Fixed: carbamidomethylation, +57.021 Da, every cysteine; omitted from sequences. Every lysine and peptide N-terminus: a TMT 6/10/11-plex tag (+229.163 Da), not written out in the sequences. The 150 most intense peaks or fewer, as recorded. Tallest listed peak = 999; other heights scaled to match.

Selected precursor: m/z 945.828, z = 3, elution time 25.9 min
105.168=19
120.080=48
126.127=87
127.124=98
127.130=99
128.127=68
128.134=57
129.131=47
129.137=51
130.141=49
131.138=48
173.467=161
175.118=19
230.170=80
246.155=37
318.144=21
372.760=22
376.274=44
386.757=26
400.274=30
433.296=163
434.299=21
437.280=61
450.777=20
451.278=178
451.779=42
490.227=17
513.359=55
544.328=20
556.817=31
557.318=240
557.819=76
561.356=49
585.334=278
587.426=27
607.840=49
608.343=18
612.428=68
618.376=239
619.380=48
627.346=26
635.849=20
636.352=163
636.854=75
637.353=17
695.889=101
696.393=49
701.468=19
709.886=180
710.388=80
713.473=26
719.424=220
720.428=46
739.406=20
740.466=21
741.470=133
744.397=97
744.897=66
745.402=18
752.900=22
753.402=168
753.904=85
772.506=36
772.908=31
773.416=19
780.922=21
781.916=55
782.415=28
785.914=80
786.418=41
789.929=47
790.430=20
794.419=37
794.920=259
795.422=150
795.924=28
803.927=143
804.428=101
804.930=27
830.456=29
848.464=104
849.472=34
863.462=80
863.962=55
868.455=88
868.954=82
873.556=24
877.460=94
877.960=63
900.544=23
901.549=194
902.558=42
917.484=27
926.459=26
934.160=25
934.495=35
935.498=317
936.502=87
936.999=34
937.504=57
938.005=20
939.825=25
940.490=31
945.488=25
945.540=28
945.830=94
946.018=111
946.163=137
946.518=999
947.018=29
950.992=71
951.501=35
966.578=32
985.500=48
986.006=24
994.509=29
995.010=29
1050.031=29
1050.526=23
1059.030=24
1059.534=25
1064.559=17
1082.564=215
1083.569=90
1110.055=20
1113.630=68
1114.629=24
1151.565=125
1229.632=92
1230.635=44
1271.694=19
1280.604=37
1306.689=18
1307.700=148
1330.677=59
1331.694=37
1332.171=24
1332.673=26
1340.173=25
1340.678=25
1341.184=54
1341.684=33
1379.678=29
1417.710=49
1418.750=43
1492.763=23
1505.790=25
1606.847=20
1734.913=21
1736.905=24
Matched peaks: imm. F 120.08, reporter ion 126.13, reporter ion 127.12, reporter ion 127.13, reporter ion 128.13, reporter ion 128.13, reporter ion 129.13, reporter ion 129.14, reporter ion 130.14, reporter ion 131.14, cleaved tag 230.17, y(1)+ 376.27, b(3)++ 386.76, y(2)+ 433.30, y(2)+ iso1 434.30, b(4)++ 451.28, b(4)++ iso1 451.78, y(3)-NH3+ 544.33, b(6)++ 557.32, b(6)++ iso1 557.82, y(3)+ 561.36, b(1)+ 587.43, b(7)++ 607.84, b(7)++ iso1 608.34, y(4)+ 618.38, y(4)+ iso1 619.38, b(8)-H2O++ 627.35, b(8)++ 636.35, b(8)++ iso1 636.85, b(8)++ iso2 637.35, b(2)+ 701.47, b(9)++ 709.89, b(9)++ iso1 710.39, y(5)+ 719.42, y(5)+ iso1 720.43, b(10)-H2O++ 744.40, b(10)-H2O++ iso1 744.90, b(10)-H2O++ iso2 745.40, b(10)++ 753.40, b(10)++ iso1 753.90, b(3)+ 772.51, b(11)-H2O++ 794.92, b(11)-H2O++ iso1 795.42, b(11)-H2O++ iso2 795.92, b(11)++ 803.93, b(11)++ iso1 804.43, b(11)++ iso2 804.93, y(6)-H2O+ 830.46, y(6)+ 848.46, y(6)+ iso1 849.47, b(12)-H2O++ 868.46, b(12)-H2O++ iso1 868.95, a(4)+ 873.56, b(12)++ 877.46, b(12)++ iso1 877.96, b(4)+ 901.55, b(4)+ iso1 902.56, y(7)-H2O+ 917.48, y(7)+ 935.50, y(7)+ iso1 936.50, y(7)+ iso2 937.50, precursor-H2O+++ 939.83, precursor+++ 945.83, precursor+++ iso1 946.16, b(13)++ 950.99, b(13)++ iso1 951.50, b(14)-H2O++ 985.50, b(14)-H2O++ iso1 986.01, b(14)++ 994.51, b(14)++ iso1 995.01, b(15)-H2O++ 1050.03, b(15)-H2O++ iso1 1050.53, b(15)++ 1059.03, b(15)++ iso1 1059.53, y(8)-H2O+ 1064.56, y(8)+ 1082.56, y(8)+ iso1 1083.57, b(6)+ 1113.63, b(6)+ iso1 1114.63, y(9)+ 1229.63, y(9)+ iso1 1230.64, b(8)+ 1271.69, y(10)+ 1330.68, y(11)+ 1417.71, b(10)+ 1505.79, b(11)+ 1606.85
Ranking: {"KNAEPDTGFSTFFSETGQGK": "99%"}
Molecular formula: C118[13C]12H198N27[15N]3O40; Calculated mass: 2834.4695 Da; Explained intensity: 63%; Source protein: Tubulin alpha chain (CTHT_0015250, G0S1Y1)

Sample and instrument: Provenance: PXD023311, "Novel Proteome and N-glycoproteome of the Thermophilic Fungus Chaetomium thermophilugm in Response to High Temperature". The sample was taken from Thermochaetoides thermophila. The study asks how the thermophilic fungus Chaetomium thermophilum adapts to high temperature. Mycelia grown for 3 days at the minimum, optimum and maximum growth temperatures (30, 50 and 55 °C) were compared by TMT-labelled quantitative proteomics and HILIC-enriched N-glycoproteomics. The sample: strain: CGMCC 3.17990; material: mycelium; medium: CCM medium; time: 3 days growth; temperature: 30, 50 and 55 °C mixed in one TMT set; fraction: 4. The proteins underwent trypsin digestion. For these measurements the instrument was Q Exactive Plus and fragmentation was done by HCD.